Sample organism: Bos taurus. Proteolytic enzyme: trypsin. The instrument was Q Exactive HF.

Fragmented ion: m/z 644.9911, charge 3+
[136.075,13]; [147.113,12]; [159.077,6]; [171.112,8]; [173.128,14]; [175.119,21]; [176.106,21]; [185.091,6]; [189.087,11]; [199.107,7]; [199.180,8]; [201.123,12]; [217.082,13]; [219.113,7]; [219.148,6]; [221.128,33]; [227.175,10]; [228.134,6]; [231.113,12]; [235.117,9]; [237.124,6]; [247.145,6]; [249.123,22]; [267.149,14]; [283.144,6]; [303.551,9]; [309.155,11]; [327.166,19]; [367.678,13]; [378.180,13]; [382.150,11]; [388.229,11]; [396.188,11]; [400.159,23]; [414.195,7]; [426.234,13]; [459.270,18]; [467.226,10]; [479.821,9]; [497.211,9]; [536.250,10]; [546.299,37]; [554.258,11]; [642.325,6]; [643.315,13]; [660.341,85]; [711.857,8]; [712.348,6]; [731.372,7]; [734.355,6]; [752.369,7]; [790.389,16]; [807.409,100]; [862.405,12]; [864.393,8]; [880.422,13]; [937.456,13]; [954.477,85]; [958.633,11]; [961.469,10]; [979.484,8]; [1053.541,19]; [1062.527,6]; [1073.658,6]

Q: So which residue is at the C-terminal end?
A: Arginine, R.

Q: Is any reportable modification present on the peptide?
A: Modifications to report: none.

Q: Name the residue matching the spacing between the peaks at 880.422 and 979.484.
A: The two peaks differ by 99.062; this matches valine (V), residue mass 99.068.

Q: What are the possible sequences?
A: FTFASPTQVFFNSANVR [0.99]

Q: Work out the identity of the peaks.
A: 175.119: y1; 388.229: y3; 459.270: y4; 546.299: y5; 660.341: y6; 807.409: y7; 954.477: y8; 1053.541: y9; 249.123: b2; 396.188: b3; 467.226: b4; 554.258: b5; 752.369: b7; 880.422: b8; 979.484: b9; 642.325: y6-H2O; 643.315: y6-NH3; 790.389: y7-NH3; 937.456: y8-NH3; 231.113: b2-H2O; 378.180: b3-H2O; 536.250: b5-H2O; 734.355: b7-H2O; 862.405: b8-H2O; 961.469: b9-H2O; 221.128: a2; 159.077: int AS; 171.112: int PT-CO; 185.091: int SP; 199.107: int PT; 219.113: int FA; 219.148: int VF-CO; 228.134: int QV; 247.145: int VF; 309.155: int PTQ-H2O; 327.166: int PTQ; 414.195: int SPTQ; 426.234: int PTQV

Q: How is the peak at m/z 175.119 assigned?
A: Ion: y1. m/z: 175.119. Corresponds to the last residue (R), charge 1+.

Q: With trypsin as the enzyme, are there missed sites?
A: No site was missed.

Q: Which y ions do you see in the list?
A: y1, y3, y4, y5, y6, y7, y8 and y9.